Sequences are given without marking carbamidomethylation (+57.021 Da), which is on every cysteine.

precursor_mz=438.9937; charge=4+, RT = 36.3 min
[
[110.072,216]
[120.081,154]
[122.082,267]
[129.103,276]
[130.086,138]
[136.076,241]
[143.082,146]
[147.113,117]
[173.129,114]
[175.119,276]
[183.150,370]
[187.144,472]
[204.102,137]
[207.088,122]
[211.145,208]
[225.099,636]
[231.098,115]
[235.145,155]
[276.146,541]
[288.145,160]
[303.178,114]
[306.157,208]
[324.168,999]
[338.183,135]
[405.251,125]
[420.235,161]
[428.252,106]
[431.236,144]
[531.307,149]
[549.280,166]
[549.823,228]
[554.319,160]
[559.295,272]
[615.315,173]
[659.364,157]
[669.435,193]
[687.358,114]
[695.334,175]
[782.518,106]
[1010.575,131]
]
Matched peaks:
mz,ion
110.072,H immonium
175.119,y_1
183.150,int PL-CO
207.088,b_2-H2O
211.145,int PL
225.099,b_2
303.178,y_2
306.157,b_3-H2O
324.168,b_3
405.251,int PPPL
431.236,y_3
549.280,b_5
554.319,y_9++
559.295,y_4
687.358,y_5
1010.575,y_8
Rank 1: HSVPQPPPLLQQQQR
Match confidence: almost certain, 99%
Not ruled out: n/a
Modified residues: none | Theoretical neutral mass: 1751.9431 Da | Share of listed intensity explained: 48% | Source protein: CUGBP Elav-like family member 5 (CELF5, Q8N6W0) | Residues: 380-394 | Organism: Homo sapiens

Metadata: Biological source: Homo sapiens. These are HCD spectra.